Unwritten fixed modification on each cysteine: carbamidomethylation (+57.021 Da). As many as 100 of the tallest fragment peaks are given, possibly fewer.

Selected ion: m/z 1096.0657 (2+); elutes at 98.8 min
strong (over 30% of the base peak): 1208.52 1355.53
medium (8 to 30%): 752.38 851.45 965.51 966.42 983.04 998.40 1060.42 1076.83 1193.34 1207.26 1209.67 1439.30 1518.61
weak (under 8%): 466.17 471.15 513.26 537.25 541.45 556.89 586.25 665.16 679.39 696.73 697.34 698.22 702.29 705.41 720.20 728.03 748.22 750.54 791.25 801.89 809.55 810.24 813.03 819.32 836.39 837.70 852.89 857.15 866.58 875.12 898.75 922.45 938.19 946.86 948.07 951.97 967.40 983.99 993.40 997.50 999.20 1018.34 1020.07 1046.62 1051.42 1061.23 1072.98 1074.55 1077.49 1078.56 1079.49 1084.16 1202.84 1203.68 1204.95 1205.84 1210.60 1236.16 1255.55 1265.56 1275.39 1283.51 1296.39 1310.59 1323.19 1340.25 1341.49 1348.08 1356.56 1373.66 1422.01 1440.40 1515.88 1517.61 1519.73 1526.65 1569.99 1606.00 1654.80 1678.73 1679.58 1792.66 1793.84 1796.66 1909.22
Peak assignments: 1208.52 [y11+], 1355.53 [y12+], 1518.61 [y13+], 966.42 [b8-NH3+], 752.38 [y7+], 998.40 [y9+], 851.45 [y8+], 1439.30 [b12+], 1209.67 [y11+ 13C], 1193.34 [b10+], 983.04 [b8+], 513.26 [b5+], 1356.56 [y12+ 13C], 999.20 [y9+ 13C], 1519.73 [y13+ 13C], 1792.66 [y15+], 1678.73 [y14+], 466.17 [y4+], 819.32 [b7-NH3+], 1679.58 [y14+ 13C], 1440.40 [b12+ 13C], 1796.66 [b16+], 1793.84 [y15+ 13C], 1526.65 [b13+], 983.99 [b8+ 13C], 665.16 [y6+], 967.40 [b8-NH3+ 13C], 537.25 [y5+]
Interpretation: LGVENCYFPIFVSQAALEK[Label:13C(6)]
Match probability: 99%
Bond coverage: 12 of 18 | Source protein: Bifunctional glutamate/proline--tRNA ligase (Eprs1, Q8CGC7) | Species: Mus musculus | Precursor neutral mass: 2190.117 Da | Stretches of unproven order: L1-E4, P9-I10, L17-K19

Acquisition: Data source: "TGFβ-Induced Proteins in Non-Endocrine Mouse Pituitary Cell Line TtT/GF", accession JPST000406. The biological material was derived from Mus musculus. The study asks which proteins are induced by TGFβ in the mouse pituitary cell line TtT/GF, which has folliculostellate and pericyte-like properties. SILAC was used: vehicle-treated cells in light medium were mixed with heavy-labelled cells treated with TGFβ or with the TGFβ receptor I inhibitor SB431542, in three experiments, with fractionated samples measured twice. Recorded for this sample: strain: TtT/GF; material: cultured cells; silac mix: vehicle (light) and SB431542 TGFβ receptor I inhibitor (heavy); fraction: fraction 5. Proteins were proteolysed with trypsin. Tandem mass spectra were obtained on LTQ Orbitrap. Expect fragment mass errors of up to 0.5 m/z.